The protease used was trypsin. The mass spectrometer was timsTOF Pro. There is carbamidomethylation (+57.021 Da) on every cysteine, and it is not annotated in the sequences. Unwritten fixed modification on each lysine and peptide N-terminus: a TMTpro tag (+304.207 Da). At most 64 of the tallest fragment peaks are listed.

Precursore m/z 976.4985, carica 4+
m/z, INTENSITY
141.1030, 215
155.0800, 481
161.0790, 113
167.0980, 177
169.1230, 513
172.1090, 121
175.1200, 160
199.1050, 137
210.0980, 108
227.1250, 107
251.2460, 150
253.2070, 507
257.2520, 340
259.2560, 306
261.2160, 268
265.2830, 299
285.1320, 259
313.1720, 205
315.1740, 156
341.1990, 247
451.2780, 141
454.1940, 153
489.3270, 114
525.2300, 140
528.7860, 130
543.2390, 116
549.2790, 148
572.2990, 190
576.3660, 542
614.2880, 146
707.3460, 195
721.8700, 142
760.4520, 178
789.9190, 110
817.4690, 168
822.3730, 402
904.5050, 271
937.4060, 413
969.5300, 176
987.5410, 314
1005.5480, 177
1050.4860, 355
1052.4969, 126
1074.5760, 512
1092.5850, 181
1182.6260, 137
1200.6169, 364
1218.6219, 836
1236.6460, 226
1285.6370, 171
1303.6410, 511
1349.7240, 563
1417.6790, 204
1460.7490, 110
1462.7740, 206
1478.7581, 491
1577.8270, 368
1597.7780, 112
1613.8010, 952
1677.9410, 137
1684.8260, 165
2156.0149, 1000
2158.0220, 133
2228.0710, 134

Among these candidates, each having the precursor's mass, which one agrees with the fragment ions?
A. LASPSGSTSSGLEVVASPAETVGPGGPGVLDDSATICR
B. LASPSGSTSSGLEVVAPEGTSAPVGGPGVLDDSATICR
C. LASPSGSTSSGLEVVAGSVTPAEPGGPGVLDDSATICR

B.

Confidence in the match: confident
Peak labels:
- 175.1200: y(1) +R
- 549.2790: y(4) +TIC
- 707.3460: y(6) +SA
- 822.3730: y(7) +D
- 937.4060: y(8) +D
- 1050.4860: y(9) +L
- 1303.6410: y(12) +PGV
- 1417.6790: y(14) +GG
- 1613.8010: y(16) +PV
- 1684.8260: y(17) +A
- 2156.0149: y(22)
- 489.3270: b(2) +LA
- 576.3660: b(3) +S
- 760.4520: b(5) +PS
- 817.4690: b(6) +G
- 904.5050: b(7) +S
- 1005.5480: b(8) +T
- 1092.5850: b(9) +S
- 1236.6460: b(11) +SG
- 1349.7240: b(12) +L
- 1478.7581: b(13) +E
- 1577.8270: b(14) +V
- 1285.6370: y(12)-H2O
- 987.5410: b(8)-H2O
- 1074.5760: b(9)-H2O
- 1218.6219: b(11)-H2O
- 1460.7490: b(13)-H2O
- 155.0800: GP internal
- 543.2390: PEGTSA internal